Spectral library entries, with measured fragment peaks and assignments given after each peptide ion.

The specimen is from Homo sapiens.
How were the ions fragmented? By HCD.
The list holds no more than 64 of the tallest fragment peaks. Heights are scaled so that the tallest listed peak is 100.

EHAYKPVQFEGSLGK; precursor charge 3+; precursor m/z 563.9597
(143.12 25); (147.11 50) (y1); (169.13 42); (171.15 22);
(173.13 54); (175.12 36); (177.10 35); (183.11 25);
(183.15 20); (185.09 62); (185.16 18); (186.12 24) (y2-H2O);
(197.13 20); (201.12 82); (204.13 55) (y2); (221.10 57);
(249.10 97) (b2-H2O); (261.12 28); (261.15 21); (267.11 82) (b2);
(306.14 21); (320.13 42) (b3-H2O); (338.15 40) (b3); (361.18 31);
(390.21 32); (461.27 41) (y5); (483.20 21) (b4-H2O); (483.27 65);
(520.95 42) (y14+++); (543.28 23); (552.28 30); (557.95 66) (p-H2O+++);
(565.79 23); (566.59 29); (590.31 38) (y6); (595.33 31) (y11++);
(606.32 53); (614.31 18); (621.31 19); (636.30 52);
(644.33 20); (676.83 63); (685.83 61); (712.39 54) (y13++);
(713.38 22); (729.35 65); (737.38 94) (y7); (739.38 19);
(744.39 19); (755.41 54); (756.39 20); (763.37 21) (b14-H2O++);
(773.43 21); (790.41 23); (791.41 48); (828.44 19);
(834.42 19); (842.39 21); (848.41 32) (y8-NH3); (865.44 44) (y8);
(868.49 53); (930.45 41); (1061.56 100) (y10); (1273.60 20)
Match probability: 99%

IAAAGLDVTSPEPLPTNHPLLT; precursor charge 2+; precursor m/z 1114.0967
(110.07 12) (immonium H); (157.13 16) (a2); (183.15 11) (internal PL-CO); (185.13 56) (b2);
(200.10 19) (internal AAG); (211.14 33) (internal PL); (214.12 12) (internal AAA); (227.10 9) (internal PE);
(242.15 18) (internal AGL); (256.16 68) (b3); (271.14 26) (internal AAAG); (285.19 19);
(286.14 37) (internal GLD); (313.15 11) (internal PTN); (313.19 35) (internal AAGL); (324.23 17) (internal PLL);
(327.20 12) (b4); (339.20 22); (356.23 50) (a5); (357.18 43) (internal AGLD);
(384.22 57) (b5); (385.21 11) (internal GLDV); (422.21 23); (426.27 17);
(428.21 40); (428.25 14); (443.29 20) (y4); (450.21 39) (internal PTNH);
(469.31 21) (a6); (481.24 13); (482.26 12); (497.31 12) (b6);
(499.25 26); (523.29 9) (internal PLPTN); (527.28 11); (562.33 20) (y5-H2O);
(580.34 22) (y5); (598.32 25); (612.33 45) (b7); (632.35 20);
(640.37 12); (660.35 53) (internal PLPTNH); (694.39 14) (y6); (711.40 9) (b8);
(745.44 9); (773.43 26); (814.48 14); (858.44 15);
(874.48 10) (y8-H2O); (875.47 9) (y8-NH3); (886.44 49); (892.49 100) (y8);
(973.47 14); (983.56 13); (1074.52 22); (1096.59 13);
(1102.62 80) (y10); (1209.66 19); (1311.70 10) (y12-NH3); (1328.72 92) (y12);
(1397.73 15) (y13-H2O); (1415.75 31) (y13); (1516.80 28) (y14); (1730.89 9) (y16)
Match probability: 99%

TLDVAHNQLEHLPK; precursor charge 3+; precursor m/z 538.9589
(120.08 3); (127.09 9); (129.10 19) (y1-H2O); (130.09 4) (y1-NH3);
(136.08 9); (143.12 7); (147.11 13) (y1); (159.09 3);
(167.09 4); (169.13 3); (173.13 3); (175.12 11);
(187.11 7); (187.14 100) (a2); (201.12 3); (209.10 4);
(215.10 4); (215.14 12) (b2); (223.16 4); (226.15 17) (y2-H2O);
(232.11 3); (244.17 55) (y2); (251.15 8); (254.15 12);
(271.18 14); (301.19 3); (321.16 5); (330.17 6) (b3);
(333.19 3); (357.25 5) (y3); (423.20 4) (internal DVAH); (432.26 3);
(436.23 17); (495.30 5); (508.75 4); (522.75 8);
(537.24 3); (550.26 3); (551.26 16); (558.30 7) (y9++);
(579.29 4); (593.82 7) (y10++); (622.29 9); (623.35 3) (y5);
(650.33 5); (665.30 5); (693.33 3); (700.87 15) (y12++);
(707.35 27); (712.34 5); (735.38 4); (778.38 5);
(806.42 31); (830.39 3); (872.44 3); (903.42 4);
(907.43 14); (943.47 3); (978.54 6) (y8); (1016.49 4);
(1020.51 3); (1044.48 11); (1129.57 6); (1157.57 7)
Match probability: 99%

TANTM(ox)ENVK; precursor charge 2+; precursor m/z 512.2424
(127.09 5); (129.10 10) (y1-H2O); (130.09 7) (y1-NH3); (145.10 100) (a2);
(147.11 13) (y1); (155.08 2) (b2-H2O); (173.09 36) (b2); (186.09 4) (internal AN);
(188.10 4) (internal NT-CO); (216.10 6) (internal NT); (218.15 2); (235.12 2);
(244.09 2) (internal EN); (246.18 6) (y2); (249.09 3) (internal TM(ox)); (269.12 2) (b3-H2O);
(270.11 3) (b3-NH3); (277.09 3) (internal M(ox)E); (287.14 2) (b3); (327.13 3);
(341.22 4); (343.20 2) (y3-NH3); (355.21 3); (360.18 3) (y6-H2O++);
(360.22 9) (y3); (365.19 3); (369.18 4) (y6++); (374.17 3);
(391.13 3) (internal M(ox)EN); (409.23 2); (417.19 8) (y7-H2O++); (417.69 4) (y7-NH3++);
(421.21 4); (453.21 4) (y8-NH3++); (468.29 8); (471.26 4) (y4-H2O);
(473.94 3); (474.17 2); (479.61 7); (479.94 8);
(489.27 11) (y4); (492.17 6) (internal NTM(ox)E); (542.22 3); (572.31 8) (y5-CH4SO);
(591.25 3); (624.26 2); (630.31 2); (636.30 13) (y5);
(641.29 3); (655.35 3); (673.35 11) (y6-CH4SO); (696.89 3);
(737.35 13) (y6); (747.34 8); (769.39 5); (770.37 10);
(787.39 27) (y7-CH4SO); (833.39 3) (y7-H2O); (834.37 10) (y7-NH3); (841.41 3);
(851.39 20) (y7); (858.43 6) (y8-CH4SO); (862.37 2); (922.44 4) (y8)
Match probability: 99%

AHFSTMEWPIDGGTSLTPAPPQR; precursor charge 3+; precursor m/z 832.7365
(120.08 1) (immonium F); (130.07 2); (132.08 1); (141.10 1) (internal PA-CO);
(143.12 2); (159.09 7) (immonium W); (169.10 3) (internal PA); (171.11 2);
(175.12 3) (y1); (183.15 5) (internal PI-CO); (192.08 1); (209.10 7) (b2);
(211.14 1) (internal PI); (234.14 3); (242.15 4); (249.15 1) (y4++);
(326.17 11) (internal PID); (333.19 3) (y6++); (341.19 1); (355.07 1);
(356.17 4) (b3); (381.21 5); (400.23 5) (y3); (480.26 5) (y4-NH3);
(497.28 41) (y4); (512.25 2) (internal WPID); (523.25 4); (541.27 1);
(567.29 6); (568.32 5) (y5); (610.29 1); (611.36 4);
(665.37 100) (y6); (675.30 3) (b6); (722.39 3); (723.38 1);
(753.90 2) (y15++); (766.42 34) (y7); (786.33 1) (b7-H2O); (794.42 2);
(804.33 12) (b7); (824.41 3); (842.42 3); (865.46 2);
(879.51 11) (y8); (907.91 1); (916.42 2) (b17++); (962.42 3) (a8);
(966.54 5) (y9); (972.41 3) (b8-H2O); (990.41 21) (b8); (992.40 4);
(1067.59 1) (y10); (1081.57 1); (1097.57 1); (1122.56 1);
(1123.55 2); (1200.55 3) (b10); (1251.61 2); (1252.61 2);
(1278.62 1); (1296.67 3) (y13); (1315.56 1)
Match probability: 99%